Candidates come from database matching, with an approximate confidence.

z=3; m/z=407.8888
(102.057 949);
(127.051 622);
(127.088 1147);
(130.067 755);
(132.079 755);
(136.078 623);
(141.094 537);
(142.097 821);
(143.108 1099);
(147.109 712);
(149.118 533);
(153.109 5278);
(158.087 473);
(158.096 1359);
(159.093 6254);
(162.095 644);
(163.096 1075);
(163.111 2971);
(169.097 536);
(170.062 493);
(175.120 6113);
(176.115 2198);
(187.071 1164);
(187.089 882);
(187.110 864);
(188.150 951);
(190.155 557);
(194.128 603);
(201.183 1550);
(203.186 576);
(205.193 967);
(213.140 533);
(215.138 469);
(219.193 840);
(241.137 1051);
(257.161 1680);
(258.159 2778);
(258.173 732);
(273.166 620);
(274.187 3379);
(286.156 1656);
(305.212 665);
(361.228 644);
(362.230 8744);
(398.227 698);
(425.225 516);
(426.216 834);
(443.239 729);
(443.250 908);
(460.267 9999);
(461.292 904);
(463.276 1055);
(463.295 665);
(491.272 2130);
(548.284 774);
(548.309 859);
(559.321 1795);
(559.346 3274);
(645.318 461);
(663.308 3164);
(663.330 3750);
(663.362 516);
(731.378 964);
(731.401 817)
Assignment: [iTRAQ8plex]-GEGDVWVR
How sure: almost certain
PTMs: an iTRAQ 8-plex tag on the N-terminus
Theoretical neutral mass: 1220.6456 Da
Precursor error: -0.9 ppm
Share of listed intensity explained: 55%
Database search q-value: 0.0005
Observed mass: 1220.645 Da
Order taken from the database: G3-D4
Fragment assignments: 460.267 y3 | 362.230 b1 | 159.093 Imm-W | 175.120 y1 | 663.330 b4 | 274.187 y2 | 559.346 y4 | 258.159 int. VW-CO | 491.272 b2 | 257.161 y2-NH3 | 286.156 int. VW | 158.096 y1-NH3 | 187.071 int. EG | 463.276 a2 | 731.378 y6 | 443.239 y3-NH3 | 305.212 tag ion | 645.318 b4-H2O

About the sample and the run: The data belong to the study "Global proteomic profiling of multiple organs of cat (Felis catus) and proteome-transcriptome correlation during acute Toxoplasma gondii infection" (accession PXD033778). Source organism: Felis catus. Experimental condition: time: 7 days post-infection. The digestion used trypsin. The spectra were recorded on TripleTOF 5600.